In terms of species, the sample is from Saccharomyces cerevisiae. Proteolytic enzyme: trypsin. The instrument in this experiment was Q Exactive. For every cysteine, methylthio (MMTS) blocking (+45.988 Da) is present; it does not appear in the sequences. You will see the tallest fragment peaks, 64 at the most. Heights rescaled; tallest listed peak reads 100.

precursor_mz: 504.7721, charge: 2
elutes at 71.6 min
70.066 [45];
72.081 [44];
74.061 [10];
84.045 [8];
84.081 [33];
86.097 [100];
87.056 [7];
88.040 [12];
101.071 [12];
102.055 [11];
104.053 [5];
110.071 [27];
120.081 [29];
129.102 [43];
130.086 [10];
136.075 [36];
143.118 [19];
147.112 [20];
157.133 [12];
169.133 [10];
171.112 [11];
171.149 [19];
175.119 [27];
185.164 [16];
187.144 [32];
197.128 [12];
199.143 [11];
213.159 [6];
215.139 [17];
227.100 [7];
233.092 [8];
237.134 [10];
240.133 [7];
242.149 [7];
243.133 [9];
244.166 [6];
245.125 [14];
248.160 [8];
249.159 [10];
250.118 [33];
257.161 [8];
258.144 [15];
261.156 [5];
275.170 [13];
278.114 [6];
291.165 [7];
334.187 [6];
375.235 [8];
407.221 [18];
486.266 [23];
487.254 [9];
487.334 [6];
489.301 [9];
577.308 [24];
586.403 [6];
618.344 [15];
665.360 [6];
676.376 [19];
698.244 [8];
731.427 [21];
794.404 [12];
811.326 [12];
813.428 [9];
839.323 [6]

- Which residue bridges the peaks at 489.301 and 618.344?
  Gap: 129.043 | Match: glutamate (E) | Residue mass: 129.043

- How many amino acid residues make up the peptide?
  Peptide length = 8 residues.

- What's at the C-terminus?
  K = lysine.

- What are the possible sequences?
  NYLELQTK (0.99)

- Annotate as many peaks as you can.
  74.061 (imm(T)); 84.045 (imm(E-H2O)); 84.081 (imm(K-NH3)); 86.097 (imm(L/I)); 87.056 (a(1)); 101.071 (imm(Q)); 102.055 (imm(E)); 129.102 (y(1)-H2O); 130.086 (y(1)-NH3); 136.075 (imm(Y)); 147.112 (y(1)); 248.160 (y(2)); 250.118 (a(2)); 278.114 (b(2)); 489.301 (y(4)); 618.344 (y(5)); 731.427 (y(6))